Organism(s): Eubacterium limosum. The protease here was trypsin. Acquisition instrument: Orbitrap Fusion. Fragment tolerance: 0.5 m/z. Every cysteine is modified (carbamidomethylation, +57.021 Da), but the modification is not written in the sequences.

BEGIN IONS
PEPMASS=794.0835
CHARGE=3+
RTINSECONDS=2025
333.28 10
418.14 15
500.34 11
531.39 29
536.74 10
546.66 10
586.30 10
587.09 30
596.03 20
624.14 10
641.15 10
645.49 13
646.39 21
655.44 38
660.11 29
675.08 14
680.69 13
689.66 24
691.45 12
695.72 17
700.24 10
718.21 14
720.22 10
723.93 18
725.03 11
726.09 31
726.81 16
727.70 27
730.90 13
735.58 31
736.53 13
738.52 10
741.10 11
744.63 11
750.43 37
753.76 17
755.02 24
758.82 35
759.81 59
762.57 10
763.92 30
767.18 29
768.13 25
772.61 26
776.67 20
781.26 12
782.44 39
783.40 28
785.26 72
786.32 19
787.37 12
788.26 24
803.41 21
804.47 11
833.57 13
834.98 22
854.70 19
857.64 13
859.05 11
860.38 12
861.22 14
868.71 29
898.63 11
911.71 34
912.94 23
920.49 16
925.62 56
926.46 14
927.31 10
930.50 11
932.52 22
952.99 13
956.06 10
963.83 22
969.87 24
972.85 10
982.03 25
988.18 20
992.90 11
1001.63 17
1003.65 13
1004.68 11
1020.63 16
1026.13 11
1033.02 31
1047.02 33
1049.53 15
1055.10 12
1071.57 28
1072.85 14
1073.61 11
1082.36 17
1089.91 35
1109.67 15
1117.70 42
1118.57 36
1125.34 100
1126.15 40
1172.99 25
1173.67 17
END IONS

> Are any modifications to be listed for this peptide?
No, none to report.

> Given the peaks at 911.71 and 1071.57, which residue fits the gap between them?
The residue matching the gap of 159.86 is cysteine (C) with carbamidomethylation, residue mass 160.03.

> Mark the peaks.
y4 at 418.14, y5 or b11(2+) at 531.39, y11(2+) at 587.09, b13(2+) at 655.44, b14(2+) at 735.58, b15(2+) at 763.92, y8 at 854.70, y9 at 911.71, b18(2+) at 925.62, b19(2+) at 982.03, b20(2+) at 1047.02, y10 at 1071.57, b21(2+) at 1082.36, b22(2+) at 1117.70

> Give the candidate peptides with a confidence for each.
HQPDLVVGTGGFTCGPLLLEAAK (confidence 0.99)